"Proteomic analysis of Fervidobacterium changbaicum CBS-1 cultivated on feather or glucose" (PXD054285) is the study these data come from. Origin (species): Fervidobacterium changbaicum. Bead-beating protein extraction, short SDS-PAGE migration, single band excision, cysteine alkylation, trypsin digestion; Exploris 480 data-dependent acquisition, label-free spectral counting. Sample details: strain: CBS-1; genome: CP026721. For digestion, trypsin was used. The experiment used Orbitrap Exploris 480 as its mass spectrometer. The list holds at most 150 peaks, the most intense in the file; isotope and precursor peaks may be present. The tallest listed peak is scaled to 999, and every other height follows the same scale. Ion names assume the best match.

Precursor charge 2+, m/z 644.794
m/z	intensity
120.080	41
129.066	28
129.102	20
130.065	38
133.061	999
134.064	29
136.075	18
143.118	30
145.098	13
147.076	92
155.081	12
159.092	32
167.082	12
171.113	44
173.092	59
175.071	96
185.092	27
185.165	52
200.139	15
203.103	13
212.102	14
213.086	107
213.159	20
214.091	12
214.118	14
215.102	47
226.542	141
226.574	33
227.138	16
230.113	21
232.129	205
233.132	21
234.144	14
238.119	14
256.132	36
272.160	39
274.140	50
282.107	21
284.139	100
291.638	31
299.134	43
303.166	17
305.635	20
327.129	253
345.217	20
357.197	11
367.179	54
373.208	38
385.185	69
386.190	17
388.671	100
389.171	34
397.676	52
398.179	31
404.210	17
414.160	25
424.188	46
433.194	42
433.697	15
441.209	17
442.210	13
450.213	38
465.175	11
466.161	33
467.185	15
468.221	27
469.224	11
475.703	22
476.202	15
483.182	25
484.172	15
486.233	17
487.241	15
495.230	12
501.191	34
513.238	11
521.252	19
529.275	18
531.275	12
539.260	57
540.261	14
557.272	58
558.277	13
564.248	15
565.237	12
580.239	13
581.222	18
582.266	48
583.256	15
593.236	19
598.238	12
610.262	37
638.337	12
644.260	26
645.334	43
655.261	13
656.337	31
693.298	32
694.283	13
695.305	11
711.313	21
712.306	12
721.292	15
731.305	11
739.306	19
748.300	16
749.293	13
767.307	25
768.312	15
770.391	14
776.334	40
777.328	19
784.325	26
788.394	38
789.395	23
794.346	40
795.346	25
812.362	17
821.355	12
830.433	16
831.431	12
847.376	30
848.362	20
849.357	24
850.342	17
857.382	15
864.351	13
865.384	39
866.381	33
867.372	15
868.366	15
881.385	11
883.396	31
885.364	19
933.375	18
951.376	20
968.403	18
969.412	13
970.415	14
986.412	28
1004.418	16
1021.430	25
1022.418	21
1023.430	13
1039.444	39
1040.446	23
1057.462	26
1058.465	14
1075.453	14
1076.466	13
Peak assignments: 133.06: y1, 232.13: y2, 303.17: y3, 404.21: y4, 788.39: y7, 175.07: b2, 501.19: b5, 784.33: b7, 885.36: b8, 986.41: b9, 1057.46: b10, 214.12: y2-H2O, 215.10: y2-NH3, 483.18: b5-H2O, 484.17: b5-NH3, 580.24: b6-H2O, 581.22: b6-NH3, 767.31: b7-NH3, 968.40: b9-H2O, 1039.44: b10-H2O, 147.08: a2, 857.38: a8, 272.16: int. TAV, 274.14: int. TTA, 327.13: int. PDN, 373.21: int. TTAV, 385.19: int. PWT, 398.18: int. NPW, 414.16: int. SPDN, 486.23: int. PWTT, 557.27: int. PWTTA, 610.26: int. PDNPW, 656.34: int. PWTTAV, 711.31: int. PDNPWT, 159.09: immonium W, 134.06: y1 13C, 233.13: y2 13C, 386.19: int. PWT 13C, 558.28: int. PWTTA 13C, 768.31: b7-NH3 13C, 789.40: y7 13C, 969.41: b9-H2O 13C, 970.42: b9-H2O 13C2, 1040.45: b10-H2O 13C, 1058.47: b10 13C
Best match: SSPDNPWTTAVN
Estimated probability: 99%
Alternatives: -
Mods: none; Formula: C55H81N15O21; Monoisotopic mass: 1287.5731 Da; Share of listed intensity explained: 50%; Backbone bonds with an ion: 7 of 11; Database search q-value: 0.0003; Protein match: Alanine--glyoxylate aminotransferase family protein (CBS1_01050, A0ABX5QQ07); Protein positions: 230-241; Taxon: Fervidobacterium changbaicum; Neutral mass: 1287.573 Da